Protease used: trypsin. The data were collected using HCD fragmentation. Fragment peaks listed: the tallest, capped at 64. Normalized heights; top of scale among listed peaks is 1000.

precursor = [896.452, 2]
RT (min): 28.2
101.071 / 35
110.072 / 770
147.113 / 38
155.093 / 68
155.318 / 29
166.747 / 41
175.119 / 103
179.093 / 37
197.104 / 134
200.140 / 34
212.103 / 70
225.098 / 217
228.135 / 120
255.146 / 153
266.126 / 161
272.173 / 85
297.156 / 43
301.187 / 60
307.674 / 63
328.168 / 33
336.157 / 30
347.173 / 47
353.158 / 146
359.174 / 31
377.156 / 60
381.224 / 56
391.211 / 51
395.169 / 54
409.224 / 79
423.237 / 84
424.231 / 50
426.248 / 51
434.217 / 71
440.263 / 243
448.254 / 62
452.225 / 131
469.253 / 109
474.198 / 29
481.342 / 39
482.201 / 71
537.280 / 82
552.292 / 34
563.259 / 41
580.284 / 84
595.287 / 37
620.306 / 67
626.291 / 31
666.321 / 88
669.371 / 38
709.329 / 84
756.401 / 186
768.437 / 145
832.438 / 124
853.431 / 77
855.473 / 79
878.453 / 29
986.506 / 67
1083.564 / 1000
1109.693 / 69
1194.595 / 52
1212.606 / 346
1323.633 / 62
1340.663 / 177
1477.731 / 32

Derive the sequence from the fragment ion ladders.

With m/z 896.452 and charge 2+, the precursor has a neutral mass of 1790.889 Da.

The y ions, taken from the C-terminus, build up from water plus a proton (19.018):
y1 175.119: +156.101 = R
y2 272.173: +97.054 = P
y4 440.263: +168.090 = a gap that could be A + P
y6 669.371: +229.108 = a gap that could be Q + T
y7 756.401: +87.030 = S
y8 855.473: +99.072 = V
y9 986.506: +131.033 = M
y10 1083.564: +97.058 = P
y11 1212.606: +129.042 = E
y12 1340.663: +128.057 = Q
y13 1477.731: +137.068 = H
Final y -> MH+: 314.17 = a gap that could be K + W

b series, read from the N-terminus, starting from a proton (1.007):
b2 228.135: +227.128 = a gap that could be A + R, or L/I + N, or Q + V
b4 452.225: +224.090 = a gap that could be H + S
b5 580.284: +128.059 = Q
b6 709.329: +129.045 = E

Between the cleavages of b 228.135 and y 1477.731, by the precursor mass: 87.04 = S

Reading, N- to C-terminus: [227.128 Da]SHQEPMVS[229.108 Da][168.090 Da]PR (unresolved stretches are given as masses).

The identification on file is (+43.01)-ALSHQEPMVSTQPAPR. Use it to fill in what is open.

The gap of 227.128 is (+43.01)-AL, calculated 227.127.
The gap of 229.108 is TQ, calculated 229.106.
The gap of 168.090 is PA, calculated 168.090.
Its calculated mass is 1790.873 Da, and the precursor gives 1790.889.

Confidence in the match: 99%
Peak assignments: 101.071 imm(Q), 110.072 imm(H), 175.119 y1, 197.104 int. SH-CO, 200.140 a2, 225.098 int. SH, 228.135 b2, 255.146 y2-NH3, 266.126 int. HQ, 272.173 y2, 297.156 b3-H2O, 328.168 int. PMV, 353.158 int. SHQ, 377.156 int. HQE-H2O, 395.169 int. HQE, 423.237 y4-NH3, 424.231 a4, 434.217 b4-H2O, 440.263 y4, 452.225 b4, 482.201 int. SHQE, 552.292 a5, 563.259 b5-NH3, 580.284 b5, 669.371 y6, 709.329 b6, 756.401 y7, 855.473 y8, 986.506 y9, 1083.564 y10, 1194.595 y11-H2O, 1212.606 y11, 1323.633 y12-NH3, 1340.663 y12, 1477.731 y13